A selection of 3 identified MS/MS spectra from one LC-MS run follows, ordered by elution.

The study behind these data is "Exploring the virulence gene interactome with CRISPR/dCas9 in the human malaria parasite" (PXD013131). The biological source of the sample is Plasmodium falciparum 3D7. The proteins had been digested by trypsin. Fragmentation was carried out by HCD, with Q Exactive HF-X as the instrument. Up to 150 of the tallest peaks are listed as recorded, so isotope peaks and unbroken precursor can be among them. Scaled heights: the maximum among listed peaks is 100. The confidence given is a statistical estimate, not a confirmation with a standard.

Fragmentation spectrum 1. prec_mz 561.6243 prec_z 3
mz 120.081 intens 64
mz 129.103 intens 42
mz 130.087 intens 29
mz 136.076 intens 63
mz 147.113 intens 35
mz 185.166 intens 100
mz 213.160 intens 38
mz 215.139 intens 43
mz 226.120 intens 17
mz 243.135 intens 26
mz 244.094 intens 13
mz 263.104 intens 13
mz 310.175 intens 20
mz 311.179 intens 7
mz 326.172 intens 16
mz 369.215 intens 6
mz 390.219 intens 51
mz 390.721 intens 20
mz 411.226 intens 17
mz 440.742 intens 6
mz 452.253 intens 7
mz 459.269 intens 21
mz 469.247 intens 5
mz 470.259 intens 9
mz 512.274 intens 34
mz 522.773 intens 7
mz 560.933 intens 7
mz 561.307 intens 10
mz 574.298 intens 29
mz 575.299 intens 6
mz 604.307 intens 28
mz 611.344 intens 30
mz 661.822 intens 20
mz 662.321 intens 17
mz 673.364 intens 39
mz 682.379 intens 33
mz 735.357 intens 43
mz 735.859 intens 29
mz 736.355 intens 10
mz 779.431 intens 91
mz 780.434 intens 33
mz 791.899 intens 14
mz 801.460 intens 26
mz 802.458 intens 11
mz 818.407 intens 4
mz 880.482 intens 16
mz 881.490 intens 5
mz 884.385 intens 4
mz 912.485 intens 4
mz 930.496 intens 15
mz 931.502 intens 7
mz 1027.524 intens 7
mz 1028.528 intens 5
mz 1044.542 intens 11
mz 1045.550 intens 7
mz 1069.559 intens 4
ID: VLFDYNEKVDNLGR via the M+1 peak (near certain)
Mods: none; Theoretical neutral mass: 1680.8471 Da
Peaks accounted for: a2 at 185.166, Imm-F at 120.081, Imm-Y at 136.076, y12++ at 735.357, y6 at 673.364, b2 at 213.160, y12++ 13C at 735.859, y5 at 574.298, y10++ at 604.307, y7 at 801.460, y4 at 459.269, y11++ at 661.822, y11++ 13C at 662.321, y8 at 930.496, y13++ at 791.899, int NE at 244.094, int FD at 263.104, y7 13C at 802.458, y9 at 1044.542, y12++ 13C2 at 736.355, y8 13C at 931.502, y9 13C at 1045.550, y9++ at 522.773, y9-NH3 at 1027.524, y5 13C at 575.299, y9-NH3 13C at 1028.528, y8-H2O at 912.485

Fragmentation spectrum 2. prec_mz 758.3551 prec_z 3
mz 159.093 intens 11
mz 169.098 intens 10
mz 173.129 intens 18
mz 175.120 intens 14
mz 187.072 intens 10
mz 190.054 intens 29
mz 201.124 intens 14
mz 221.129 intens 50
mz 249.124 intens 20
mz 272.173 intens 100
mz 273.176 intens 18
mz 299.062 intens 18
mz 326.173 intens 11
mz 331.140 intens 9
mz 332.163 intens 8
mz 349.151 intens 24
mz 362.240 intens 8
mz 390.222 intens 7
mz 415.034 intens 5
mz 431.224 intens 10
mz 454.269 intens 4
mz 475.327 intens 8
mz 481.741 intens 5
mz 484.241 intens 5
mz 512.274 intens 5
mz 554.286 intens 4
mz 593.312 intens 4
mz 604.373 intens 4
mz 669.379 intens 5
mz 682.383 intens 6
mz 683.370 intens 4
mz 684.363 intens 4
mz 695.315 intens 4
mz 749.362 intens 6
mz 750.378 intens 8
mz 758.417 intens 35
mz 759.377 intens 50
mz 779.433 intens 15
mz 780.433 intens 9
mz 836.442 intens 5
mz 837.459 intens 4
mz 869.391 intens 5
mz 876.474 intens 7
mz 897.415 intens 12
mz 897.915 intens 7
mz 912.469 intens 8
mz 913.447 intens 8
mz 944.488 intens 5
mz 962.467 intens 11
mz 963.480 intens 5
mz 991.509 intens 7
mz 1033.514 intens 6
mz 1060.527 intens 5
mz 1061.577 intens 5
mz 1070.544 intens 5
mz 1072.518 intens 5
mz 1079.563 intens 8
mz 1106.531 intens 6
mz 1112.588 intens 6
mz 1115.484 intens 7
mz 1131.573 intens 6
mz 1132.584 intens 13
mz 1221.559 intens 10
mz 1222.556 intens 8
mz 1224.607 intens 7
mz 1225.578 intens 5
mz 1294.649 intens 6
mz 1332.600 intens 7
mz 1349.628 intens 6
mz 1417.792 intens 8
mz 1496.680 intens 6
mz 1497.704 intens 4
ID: NSFIQWFQDDDSNAELKSK via the M+1 peak (near certain)
Mods: none; Theoretical neutral mass: 2271.0444 Da; Species: Plasmodium falciparum
Peaks accounted for: b3 at 349.151, y15-NH3++ at 897.415, y16++ at 962.467, Imm-W at 159.093, y11 at 1221.559, b3-H2O at 331.140, y4 at 475.327, y11 13C at 1222.556, y3 at 362.240, y8 at 876.474, y12-NH3 at 1332.600, y15-NH3++ 13C at 897.915, y9 at 991.509, y13 at 1496.680, y10 at 1106.531, y12 at 1349.628, y5 at 604.373

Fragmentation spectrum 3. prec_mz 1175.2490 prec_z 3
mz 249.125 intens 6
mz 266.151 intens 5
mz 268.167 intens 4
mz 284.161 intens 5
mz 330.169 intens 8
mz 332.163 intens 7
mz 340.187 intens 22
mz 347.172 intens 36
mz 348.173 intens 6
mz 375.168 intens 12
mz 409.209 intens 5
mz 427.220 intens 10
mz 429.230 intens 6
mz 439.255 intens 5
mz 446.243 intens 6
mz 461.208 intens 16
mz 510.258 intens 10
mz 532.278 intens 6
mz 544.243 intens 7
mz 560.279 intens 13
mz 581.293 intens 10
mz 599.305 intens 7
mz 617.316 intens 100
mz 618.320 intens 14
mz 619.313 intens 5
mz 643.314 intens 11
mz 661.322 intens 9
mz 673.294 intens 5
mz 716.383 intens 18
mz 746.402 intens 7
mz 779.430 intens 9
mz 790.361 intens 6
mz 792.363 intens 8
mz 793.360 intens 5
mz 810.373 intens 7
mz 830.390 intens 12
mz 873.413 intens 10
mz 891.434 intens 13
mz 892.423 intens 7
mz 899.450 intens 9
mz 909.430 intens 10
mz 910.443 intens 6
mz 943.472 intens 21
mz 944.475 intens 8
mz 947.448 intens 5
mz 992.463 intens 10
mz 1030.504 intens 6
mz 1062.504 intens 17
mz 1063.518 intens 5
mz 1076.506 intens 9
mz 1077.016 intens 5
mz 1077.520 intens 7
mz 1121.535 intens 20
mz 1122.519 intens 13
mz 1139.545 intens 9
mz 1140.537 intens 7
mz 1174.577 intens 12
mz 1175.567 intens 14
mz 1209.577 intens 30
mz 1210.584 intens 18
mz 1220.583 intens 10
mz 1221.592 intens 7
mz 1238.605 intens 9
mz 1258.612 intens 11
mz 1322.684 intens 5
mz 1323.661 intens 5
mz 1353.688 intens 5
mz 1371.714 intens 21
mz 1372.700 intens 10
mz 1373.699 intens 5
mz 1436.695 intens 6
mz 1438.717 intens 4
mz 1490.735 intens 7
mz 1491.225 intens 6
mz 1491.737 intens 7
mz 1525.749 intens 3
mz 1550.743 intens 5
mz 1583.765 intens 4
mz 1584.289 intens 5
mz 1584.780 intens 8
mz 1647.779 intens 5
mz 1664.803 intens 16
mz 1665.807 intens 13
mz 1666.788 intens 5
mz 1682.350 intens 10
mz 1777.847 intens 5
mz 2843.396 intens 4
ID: DGSLDDKVISIDIPNYINNNIFSNDSVENAVK via the M+1 peak (very likely)
Mods: none; Theoretical neutral mass: 3521.7162 Da; Species: Plasmodium falciparum
Peaks accounted for: y11 at 1209.577, b9 at 943.472, b13 at 1371.714, y11 13C at 1210.584, y10 at 1062.504, y15 at 1664.803, y15 13C at 1665.807, b8 at 830.390, int PNY at 375.168, b12 at 1258.612, y19++ at 1076.506, y22-NH3++ at 1238.605, b9 13C at 944.475, y19++ 13C2 at 1077.520, y7 at 746.402, y13 at 1436.695, b10 at 1030.504, int ISID at 429.230, b13-H2O at 1353.688, int IDIP at 439.255, y16 at 1777.847, y15-NH3 at 1647.779, y19++ 13C at 1077.016, y14 at 1550.743